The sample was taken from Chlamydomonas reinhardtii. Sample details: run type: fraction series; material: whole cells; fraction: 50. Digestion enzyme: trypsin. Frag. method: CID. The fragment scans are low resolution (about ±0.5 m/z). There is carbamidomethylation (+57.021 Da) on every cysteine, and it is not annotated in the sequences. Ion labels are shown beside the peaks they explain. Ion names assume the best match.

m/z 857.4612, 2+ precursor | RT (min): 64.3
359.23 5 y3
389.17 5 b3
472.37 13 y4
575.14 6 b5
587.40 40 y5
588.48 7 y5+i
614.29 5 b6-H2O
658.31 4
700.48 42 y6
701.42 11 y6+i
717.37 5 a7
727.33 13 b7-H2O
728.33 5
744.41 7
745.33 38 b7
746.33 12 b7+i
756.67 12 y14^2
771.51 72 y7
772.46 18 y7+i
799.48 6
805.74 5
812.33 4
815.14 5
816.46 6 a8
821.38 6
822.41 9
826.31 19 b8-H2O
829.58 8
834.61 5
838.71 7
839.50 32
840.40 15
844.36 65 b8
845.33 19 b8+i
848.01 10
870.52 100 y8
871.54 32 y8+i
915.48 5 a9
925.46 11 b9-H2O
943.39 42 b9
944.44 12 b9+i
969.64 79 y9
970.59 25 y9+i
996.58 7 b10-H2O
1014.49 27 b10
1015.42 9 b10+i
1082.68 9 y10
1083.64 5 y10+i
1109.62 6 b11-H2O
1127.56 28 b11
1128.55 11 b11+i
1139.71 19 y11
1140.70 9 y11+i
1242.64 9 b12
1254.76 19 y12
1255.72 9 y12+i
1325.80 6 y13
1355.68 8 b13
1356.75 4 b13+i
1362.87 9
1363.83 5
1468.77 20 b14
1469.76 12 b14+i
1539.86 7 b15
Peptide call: SDWADGLVVALDLLAR
ID confidence: 99%
Could also be: -
Modifications: none; Matched intensity: 87%; Bond coverage: 14 of 15; Taxon: Chlamydomonas reinhardtii; Observed mass: 1712.908 Da